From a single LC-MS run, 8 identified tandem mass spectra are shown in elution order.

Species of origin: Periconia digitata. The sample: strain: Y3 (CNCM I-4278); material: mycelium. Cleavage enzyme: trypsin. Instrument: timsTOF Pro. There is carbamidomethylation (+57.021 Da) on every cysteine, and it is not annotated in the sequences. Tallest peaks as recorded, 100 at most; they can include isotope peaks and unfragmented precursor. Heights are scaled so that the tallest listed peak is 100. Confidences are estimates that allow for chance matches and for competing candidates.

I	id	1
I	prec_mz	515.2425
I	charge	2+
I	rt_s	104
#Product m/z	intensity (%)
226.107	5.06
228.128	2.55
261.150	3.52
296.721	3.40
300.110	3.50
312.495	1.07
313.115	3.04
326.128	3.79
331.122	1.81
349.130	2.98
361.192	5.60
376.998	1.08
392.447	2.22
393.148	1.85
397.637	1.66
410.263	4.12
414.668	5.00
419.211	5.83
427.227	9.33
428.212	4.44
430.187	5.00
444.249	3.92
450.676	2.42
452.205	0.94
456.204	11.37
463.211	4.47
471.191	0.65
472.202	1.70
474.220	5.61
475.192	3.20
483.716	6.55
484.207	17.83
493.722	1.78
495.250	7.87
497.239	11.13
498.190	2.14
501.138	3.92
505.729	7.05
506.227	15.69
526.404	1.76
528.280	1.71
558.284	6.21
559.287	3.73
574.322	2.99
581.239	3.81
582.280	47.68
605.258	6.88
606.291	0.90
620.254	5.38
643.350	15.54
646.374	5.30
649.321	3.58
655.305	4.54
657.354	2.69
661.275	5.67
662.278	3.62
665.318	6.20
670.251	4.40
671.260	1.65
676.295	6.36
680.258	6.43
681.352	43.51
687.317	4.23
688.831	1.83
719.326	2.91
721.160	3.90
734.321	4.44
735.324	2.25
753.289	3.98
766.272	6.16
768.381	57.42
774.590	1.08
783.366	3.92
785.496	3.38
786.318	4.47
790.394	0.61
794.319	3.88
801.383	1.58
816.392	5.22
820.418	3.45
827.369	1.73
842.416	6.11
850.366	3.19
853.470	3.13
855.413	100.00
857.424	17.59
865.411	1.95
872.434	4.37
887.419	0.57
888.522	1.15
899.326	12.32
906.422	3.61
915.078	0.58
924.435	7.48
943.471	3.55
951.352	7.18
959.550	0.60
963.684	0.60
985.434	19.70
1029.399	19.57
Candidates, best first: {"SSSSVSYAGGK": 0.99}
Labelled peaks:
261.150 y3
331.122 b4-18
349.130 b4
419.211 y9-18(2+)
428.212 y9(2+)
430.187 b5-18
463.211 y10-17(2+)
495.250 y5
506.227 parent-18(2+)
582.280 y6
681.352 y7
768.381 y8
855.413 y9
924.435 y10-18

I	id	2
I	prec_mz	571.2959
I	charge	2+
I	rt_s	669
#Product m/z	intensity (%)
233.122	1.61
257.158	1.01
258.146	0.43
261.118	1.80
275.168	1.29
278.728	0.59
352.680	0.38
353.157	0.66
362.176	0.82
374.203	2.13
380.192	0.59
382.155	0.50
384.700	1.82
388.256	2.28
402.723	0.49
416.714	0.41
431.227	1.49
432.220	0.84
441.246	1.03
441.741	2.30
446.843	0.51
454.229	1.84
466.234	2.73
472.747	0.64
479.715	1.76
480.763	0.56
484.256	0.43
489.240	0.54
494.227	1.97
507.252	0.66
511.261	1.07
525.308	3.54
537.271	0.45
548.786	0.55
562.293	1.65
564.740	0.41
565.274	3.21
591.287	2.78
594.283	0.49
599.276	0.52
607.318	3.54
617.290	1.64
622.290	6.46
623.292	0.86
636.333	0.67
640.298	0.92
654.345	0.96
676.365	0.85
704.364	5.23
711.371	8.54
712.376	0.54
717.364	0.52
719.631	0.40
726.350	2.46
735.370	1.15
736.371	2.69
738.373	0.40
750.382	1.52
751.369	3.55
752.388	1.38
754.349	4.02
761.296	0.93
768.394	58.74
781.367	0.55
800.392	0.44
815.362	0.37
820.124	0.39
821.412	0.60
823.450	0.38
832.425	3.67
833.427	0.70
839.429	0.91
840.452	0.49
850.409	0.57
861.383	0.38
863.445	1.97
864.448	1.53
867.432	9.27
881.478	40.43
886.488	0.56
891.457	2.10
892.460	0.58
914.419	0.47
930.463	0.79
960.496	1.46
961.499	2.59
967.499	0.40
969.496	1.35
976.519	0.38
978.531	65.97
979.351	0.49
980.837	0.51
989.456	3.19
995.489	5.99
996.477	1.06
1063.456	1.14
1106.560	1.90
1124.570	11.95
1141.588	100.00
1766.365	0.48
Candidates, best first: {"YPIGGEHLQK": 0.99}
Labelled peaks:
257.158 y2-18
258.146 y2-17
261.118 b2
275.168 y2
374.203 b3
380.192 internal EHL
384.700 y7(2+)
388.256 y3
431.227 b4
441.246 y8(2+)
454.229 internal PIGGE
480.763 y9-18(2+)
489.240 b9-18(2+)
525.308 y4
562.293 parent-18(2+)
591.287 internal PIGGEH
599.276 b6-18
617.290 b6
654.345 y5
711.371 y6
712.376 y6 isotope
726.350 a7
750.382 y7-18
751.369 y7-17
754.349 b7
768.394 y7
867.432 b8
881.478 y8
961.499 y9-17
967.499 a9
978.531 y9
995.489 b9
1141.588 parent

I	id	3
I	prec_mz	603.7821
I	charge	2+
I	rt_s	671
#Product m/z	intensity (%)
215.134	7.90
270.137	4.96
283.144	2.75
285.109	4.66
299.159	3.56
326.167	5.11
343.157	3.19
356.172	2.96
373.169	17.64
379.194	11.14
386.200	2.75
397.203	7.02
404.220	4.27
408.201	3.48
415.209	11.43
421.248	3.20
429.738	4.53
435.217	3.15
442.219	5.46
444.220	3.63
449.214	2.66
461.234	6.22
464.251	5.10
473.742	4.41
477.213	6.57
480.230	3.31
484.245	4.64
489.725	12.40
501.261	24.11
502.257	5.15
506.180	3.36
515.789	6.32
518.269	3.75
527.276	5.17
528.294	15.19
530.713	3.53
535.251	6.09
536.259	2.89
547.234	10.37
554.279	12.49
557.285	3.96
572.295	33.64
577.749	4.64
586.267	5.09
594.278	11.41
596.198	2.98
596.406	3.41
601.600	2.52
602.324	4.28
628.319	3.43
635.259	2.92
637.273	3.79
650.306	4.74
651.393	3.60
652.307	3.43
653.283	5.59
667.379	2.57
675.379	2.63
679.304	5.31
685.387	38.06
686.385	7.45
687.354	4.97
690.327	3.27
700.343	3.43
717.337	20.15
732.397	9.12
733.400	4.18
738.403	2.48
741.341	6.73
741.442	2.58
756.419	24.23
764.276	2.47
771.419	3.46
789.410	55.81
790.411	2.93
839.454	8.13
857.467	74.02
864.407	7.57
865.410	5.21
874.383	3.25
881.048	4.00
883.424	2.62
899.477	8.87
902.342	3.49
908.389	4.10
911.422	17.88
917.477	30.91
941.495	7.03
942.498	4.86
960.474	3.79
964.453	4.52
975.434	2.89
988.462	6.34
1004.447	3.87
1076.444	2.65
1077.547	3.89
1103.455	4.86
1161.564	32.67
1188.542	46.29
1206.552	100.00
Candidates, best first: {"LDNFYQNHR": 0.90}
Labelled peaks:
343.157 b3
489.725 y7(2+)
547.234 y8(2+)
554.279 y4
653.283 b5
717.337 y5
864.407 y6
865.410 y6 isotope
1076.444 y8-17
1206.552 parent

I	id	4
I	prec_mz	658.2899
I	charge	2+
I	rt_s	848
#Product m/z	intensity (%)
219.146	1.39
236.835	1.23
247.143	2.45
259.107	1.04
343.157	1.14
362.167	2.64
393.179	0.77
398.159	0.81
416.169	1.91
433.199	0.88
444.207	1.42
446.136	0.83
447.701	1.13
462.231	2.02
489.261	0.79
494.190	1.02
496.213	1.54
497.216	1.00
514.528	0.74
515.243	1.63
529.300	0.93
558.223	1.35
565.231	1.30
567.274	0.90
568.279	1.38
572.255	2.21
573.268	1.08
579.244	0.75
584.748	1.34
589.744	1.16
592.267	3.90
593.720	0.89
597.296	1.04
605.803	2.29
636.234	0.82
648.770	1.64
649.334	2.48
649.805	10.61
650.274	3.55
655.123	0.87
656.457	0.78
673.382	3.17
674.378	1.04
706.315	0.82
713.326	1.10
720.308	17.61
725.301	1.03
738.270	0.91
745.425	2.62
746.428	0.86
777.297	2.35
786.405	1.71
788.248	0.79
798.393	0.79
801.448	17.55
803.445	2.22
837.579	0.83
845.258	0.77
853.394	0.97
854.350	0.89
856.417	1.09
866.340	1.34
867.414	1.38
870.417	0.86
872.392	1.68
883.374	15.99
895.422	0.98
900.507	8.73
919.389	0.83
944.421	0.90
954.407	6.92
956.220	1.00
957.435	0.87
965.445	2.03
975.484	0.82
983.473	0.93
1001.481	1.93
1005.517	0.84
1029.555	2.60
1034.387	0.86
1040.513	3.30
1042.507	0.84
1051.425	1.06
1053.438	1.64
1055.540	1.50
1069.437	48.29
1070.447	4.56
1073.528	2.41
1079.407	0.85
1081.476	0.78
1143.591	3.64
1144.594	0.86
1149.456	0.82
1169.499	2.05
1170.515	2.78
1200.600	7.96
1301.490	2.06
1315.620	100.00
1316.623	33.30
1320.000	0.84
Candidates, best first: {"FVDAYEESGGNK": 0.99}
Labelled peaks:
219.146 a2
247.143 b2
362.167 b3
433.199 b4
444.207 y5-18
462.231 y5
573.268 y6-18
584.748 y11(2+)
720.308 y7
725.301 b6
854.350 b7
866.340 y8-17
883.374 y8
954.407 y9
1051.425 y10-18
1069.437 y10
1070.447 y10 isotope
Likely also present: ATGGEVGASSALAPK, charge 2, m/z 658.34; its peaks: b6 515.243, y7 673.382, y10 900.507, b12 1001.481, y13 1143.591

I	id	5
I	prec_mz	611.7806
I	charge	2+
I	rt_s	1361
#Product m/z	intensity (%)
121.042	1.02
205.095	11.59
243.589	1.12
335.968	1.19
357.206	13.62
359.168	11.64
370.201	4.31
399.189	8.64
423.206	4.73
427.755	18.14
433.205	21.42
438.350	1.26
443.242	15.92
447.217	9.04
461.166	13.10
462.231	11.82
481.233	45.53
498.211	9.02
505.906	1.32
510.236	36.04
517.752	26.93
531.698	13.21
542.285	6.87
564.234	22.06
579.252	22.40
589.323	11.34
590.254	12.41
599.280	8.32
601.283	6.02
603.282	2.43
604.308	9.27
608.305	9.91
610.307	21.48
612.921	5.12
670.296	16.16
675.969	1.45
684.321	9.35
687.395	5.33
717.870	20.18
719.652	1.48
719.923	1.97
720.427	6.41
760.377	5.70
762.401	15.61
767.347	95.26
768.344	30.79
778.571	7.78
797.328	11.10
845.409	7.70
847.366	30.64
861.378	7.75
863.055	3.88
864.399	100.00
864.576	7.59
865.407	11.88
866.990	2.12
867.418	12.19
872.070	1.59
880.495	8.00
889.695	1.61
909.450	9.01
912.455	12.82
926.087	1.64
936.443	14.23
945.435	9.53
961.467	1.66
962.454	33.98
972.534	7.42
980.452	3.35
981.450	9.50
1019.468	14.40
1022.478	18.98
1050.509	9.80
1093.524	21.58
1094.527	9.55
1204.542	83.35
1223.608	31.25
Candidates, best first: {"GFGPPPMYNSR": 0.99}
Labelled peaks:
205.095 b2
359.168 b4
423.206 internal PPPM
481.233 y8(2+)
603.282 parent-17(2+)
670.296 y5
684.321 b7
767.347 y6
768.344 y6 isotope
847.366 b8
864.399 y7
865.407 y7 isotope
961.467 y8

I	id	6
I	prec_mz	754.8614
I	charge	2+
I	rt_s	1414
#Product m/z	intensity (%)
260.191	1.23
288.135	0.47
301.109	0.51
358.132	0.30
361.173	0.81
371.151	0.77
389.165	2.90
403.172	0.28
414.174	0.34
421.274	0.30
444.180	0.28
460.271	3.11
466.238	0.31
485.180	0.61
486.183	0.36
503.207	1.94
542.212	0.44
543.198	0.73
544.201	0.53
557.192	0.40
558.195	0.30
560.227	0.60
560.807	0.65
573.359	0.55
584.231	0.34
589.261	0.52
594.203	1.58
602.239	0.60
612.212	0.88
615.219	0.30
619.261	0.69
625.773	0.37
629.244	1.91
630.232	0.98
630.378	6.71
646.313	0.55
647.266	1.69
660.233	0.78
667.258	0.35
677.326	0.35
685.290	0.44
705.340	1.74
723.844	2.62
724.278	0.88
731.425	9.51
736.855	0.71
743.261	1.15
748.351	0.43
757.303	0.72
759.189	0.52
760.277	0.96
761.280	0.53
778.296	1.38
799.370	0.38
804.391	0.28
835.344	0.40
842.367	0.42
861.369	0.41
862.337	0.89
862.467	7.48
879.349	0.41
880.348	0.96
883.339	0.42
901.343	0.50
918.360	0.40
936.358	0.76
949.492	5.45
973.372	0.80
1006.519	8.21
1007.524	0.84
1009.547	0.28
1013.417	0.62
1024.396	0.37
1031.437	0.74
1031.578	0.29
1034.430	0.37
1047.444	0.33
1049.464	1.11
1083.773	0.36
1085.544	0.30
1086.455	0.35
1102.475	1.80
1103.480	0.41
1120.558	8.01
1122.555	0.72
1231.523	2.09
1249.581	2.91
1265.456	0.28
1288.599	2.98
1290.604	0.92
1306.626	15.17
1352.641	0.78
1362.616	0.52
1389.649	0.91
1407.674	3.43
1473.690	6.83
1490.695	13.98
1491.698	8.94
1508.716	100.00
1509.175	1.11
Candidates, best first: {"TTGENGSMTGLAELK": 0.99}
Labelled peaks:
358.132 internal GENG
361.173 a4
371.151 b4-18
389.165 b4
460.271 y4
503.207 b5
542.212 b6-18
543.198 b6-17
544.201 b6-17 isotope
560.227 b6
573.359 y5
619.261 a7
629.244 b7-18
630.232 b7-17
630.378 y6
647.266 b7
731.425 y7
778.296 b8
862.467 y8
879.349 b9
918.360 b10-18
936.358 b10
949.492 y9
1006.519 y10
1007.524 y10 isotope
1031.437 b11-18
1102.475 b12-18
1103.480 b12-18 isotope
1120.558 y11
1231.523 b13-18
1306.626 y13
1362.616 b14
1389.649 y14-18
1407.674 y14
1508.716 parent

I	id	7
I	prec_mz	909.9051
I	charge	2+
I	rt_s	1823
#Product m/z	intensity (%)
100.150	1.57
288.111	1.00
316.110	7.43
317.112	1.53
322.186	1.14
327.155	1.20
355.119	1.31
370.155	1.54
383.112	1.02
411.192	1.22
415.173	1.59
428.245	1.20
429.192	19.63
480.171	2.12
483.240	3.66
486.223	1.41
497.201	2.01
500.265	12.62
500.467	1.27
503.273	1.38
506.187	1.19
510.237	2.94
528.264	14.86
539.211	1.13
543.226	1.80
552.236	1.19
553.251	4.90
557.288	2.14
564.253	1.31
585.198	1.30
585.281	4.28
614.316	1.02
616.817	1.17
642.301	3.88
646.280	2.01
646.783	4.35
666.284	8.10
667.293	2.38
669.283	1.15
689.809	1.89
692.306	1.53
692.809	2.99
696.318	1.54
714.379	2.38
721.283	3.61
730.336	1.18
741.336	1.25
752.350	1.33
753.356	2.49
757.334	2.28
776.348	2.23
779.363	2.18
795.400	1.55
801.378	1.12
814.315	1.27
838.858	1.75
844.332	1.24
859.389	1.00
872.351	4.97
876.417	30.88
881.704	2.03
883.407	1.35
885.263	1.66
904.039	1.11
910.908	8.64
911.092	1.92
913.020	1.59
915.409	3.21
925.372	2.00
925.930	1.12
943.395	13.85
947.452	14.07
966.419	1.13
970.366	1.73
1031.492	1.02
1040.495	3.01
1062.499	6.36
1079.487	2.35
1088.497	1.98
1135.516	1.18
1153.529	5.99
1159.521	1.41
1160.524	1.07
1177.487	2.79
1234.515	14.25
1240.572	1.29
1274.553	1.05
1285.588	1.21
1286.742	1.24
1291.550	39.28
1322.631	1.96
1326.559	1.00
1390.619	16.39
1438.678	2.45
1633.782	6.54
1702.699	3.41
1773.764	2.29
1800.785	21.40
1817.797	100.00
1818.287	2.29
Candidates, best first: {"GEELVGGDDAPLNDDFR": 0.99}
Labelled peaks:
316.110 b3
317.112 b3 isotope
322.186 y2
411.192 b4-18
429.192 b4
500.265 a5
528.264 b5
552.236 y4
557.288 a6
585.281 b6
642.301 b7
646.280 y12(2+)
666.284 y5
667.293 y5 isotope
752.350 y14(2+)
757.334 b8
779.363 y6
859.389 y7-17
872.351 b9
876.417 y7
925.372 b10-18
943.395 b10
947.452 y8
1062.499 y9
1135.516 b12-18
1153.529 b12
1177.487 y10
1234.515 y11
1291.550 y12
1390.619 y13

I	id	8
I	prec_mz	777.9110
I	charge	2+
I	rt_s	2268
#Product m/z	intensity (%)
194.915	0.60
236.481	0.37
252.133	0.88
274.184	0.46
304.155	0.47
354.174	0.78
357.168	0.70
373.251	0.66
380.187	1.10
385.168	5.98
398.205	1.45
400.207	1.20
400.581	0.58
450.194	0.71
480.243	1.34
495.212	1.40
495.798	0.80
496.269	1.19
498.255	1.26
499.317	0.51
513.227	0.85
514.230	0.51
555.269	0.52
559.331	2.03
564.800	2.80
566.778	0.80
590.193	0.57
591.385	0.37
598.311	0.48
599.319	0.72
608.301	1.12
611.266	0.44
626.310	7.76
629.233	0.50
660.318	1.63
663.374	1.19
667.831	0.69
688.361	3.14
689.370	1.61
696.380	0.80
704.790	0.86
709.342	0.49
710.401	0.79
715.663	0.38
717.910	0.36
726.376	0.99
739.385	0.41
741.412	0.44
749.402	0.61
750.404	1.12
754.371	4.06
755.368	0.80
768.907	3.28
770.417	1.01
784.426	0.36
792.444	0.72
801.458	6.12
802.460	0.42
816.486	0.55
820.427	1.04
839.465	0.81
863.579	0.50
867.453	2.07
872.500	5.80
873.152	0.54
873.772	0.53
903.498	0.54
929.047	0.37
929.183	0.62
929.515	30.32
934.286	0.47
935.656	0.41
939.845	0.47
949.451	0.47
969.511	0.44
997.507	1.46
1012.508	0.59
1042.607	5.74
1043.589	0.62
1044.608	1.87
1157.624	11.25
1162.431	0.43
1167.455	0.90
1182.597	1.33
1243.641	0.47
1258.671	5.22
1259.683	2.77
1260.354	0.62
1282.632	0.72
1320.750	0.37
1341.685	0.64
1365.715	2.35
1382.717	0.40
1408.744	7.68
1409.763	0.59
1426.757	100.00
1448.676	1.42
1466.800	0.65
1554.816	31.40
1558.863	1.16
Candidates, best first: {"GAPATDLGALEWVVR": 0.99}
Labelled peaks:
274.184 y2
373.251 y3
380.187 b5-18
385.168 internal PATD
398.205 b5
495.212 b6-18
498.255 internal PATDL
513.227 b6
514.230 b6 isotope
559.331 y4
608.301 b7-18
626.310 b7
726.376 a9
749.402 y14(2+)
754.371 b9
755.368 b9 isotope
768.907 parent-18(2+)
784.426 y6-17
801.458 y6
802.460 y6 isotope
867.453 b10
872.500 y7
929.515 y8
1042.607 y9
1157.624 y10
1258.671 y11
1259.683 y11 isotope
1408.744 y13-18
1426.757 y13
1554.816 parent